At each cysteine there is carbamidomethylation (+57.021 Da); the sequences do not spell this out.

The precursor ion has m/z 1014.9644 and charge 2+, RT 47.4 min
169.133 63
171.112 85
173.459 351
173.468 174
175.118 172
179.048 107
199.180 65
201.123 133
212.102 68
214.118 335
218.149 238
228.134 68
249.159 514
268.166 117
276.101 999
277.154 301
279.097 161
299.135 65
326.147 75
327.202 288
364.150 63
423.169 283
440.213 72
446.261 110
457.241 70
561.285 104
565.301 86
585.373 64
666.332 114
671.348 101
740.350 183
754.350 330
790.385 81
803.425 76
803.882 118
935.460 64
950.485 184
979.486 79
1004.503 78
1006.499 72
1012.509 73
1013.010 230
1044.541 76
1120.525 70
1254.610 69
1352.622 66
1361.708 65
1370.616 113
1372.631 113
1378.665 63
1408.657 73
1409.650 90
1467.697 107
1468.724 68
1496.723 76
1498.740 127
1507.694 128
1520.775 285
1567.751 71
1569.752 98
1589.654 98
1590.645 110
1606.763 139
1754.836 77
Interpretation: VNLIGEHTDYNGGHVFPC (very strong)
Mass error: -0.8 ppm; Explained intensity: 35%; Bonds covered: 9 of 17; Cleavage: one end was not made by the enzyme; Residues whose order the peaks leave open: V1-N2, G5-D9, Y10-G13
Matched peaks:
* 179.048 = y1
* 214.118 = b2
* 276.101 = y2
* 327.202 = b3
* 423.169 = y3
* 754.350 = b14^2
* 803.882 = b15^2
* 979.486 = b9
* 1352.622 = b13-18
* 1370.616 = b13
* 1507.694 = b14
* 1589.654 = y14
* 1590.645 = y14+i
* 1606.763 = b15

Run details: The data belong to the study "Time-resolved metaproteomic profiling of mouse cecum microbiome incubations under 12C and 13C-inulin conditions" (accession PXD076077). The protease used was trypsin. The peptide ions were fragmented by HCD; the mass spectrometer was Orbitrap Fusion.